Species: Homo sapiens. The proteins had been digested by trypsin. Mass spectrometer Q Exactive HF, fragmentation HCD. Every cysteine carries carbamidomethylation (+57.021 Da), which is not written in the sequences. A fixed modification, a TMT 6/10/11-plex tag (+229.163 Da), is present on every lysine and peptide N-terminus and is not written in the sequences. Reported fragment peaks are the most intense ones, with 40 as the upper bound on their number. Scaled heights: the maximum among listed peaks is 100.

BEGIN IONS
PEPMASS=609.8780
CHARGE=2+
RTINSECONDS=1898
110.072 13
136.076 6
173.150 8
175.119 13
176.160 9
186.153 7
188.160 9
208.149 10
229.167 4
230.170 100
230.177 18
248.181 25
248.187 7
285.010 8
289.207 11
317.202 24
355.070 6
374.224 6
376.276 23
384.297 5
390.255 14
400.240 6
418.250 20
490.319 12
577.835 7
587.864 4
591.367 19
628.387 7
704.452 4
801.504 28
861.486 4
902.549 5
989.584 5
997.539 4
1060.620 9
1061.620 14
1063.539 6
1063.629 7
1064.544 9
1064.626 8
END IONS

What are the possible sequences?
STPLTNK (confidence 99%)

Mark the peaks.
* 376.276 = y(1) +K
* 490.319 = y(2) +N
* 591.367 = y(3) +T
* 704.452 = y(4) +L
* 801.504 = y(5) +P
* 902.549 = y(6) +T
* 317.202 = b(1) +S
* 418.250 = b(2) +T
* 628.387 = b(4) +PL
* 400.240 = b(2)-H2O
* 289.207 = a(1)
* 390.255 = a(2)
* 230.170 = intact tag

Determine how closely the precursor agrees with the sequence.
Error in ppm: +2.4 (calculated m/z 609.8765).

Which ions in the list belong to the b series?
b1, b2 and b4.